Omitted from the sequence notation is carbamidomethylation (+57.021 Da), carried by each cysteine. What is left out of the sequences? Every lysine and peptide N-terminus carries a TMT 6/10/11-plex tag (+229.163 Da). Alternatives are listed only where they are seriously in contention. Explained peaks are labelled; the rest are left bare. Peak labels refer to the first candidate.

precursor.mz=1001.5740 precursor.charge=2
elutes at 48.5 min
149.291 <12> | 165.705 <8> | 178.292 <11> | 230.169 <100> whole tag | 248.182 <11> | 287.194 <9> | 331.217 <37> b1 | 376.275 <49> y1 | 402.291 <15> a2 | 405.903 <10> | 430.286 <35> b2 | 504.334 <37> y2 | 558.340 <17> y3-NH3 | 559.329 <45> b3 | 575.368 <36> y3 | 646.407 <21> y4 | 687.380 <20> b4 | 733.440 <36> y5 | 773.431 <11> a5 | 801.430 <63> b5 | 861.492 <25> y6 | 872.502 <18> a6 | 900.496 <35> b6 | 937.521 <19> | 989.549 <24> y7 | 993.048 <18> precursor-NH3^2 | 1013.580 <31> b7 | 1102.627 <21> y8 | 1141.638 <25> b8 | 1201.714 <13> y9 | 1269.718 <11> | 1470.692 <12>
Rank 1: TVEQNVLQQSAAQK [very strong, 99%]
Formula: C80[13C]8H150N22[15N]2O28
Calculated monoisotopic mass: 2001.1260 Da
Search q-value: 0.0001
Observed mass: 2001.133 Da

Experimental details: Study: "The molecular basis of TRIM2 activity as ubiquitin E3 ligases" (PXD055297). Species in the dataset: Homo sapiens and Mus musculus. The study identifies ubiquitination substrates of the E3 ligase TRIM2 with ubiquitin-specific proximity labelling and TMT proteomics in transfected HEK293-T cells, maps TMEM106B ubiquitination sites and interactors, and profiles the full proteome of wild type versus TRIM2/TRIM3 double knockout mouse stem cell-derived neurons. Recorded for this sample: method: TMT isobaric labelling, high pH reversed-phase fractionation, nanoLC-MS/MS DDA; fraction: fraction 11. Protease for the digest: trypsin. The data were collected using HCD fragmentation.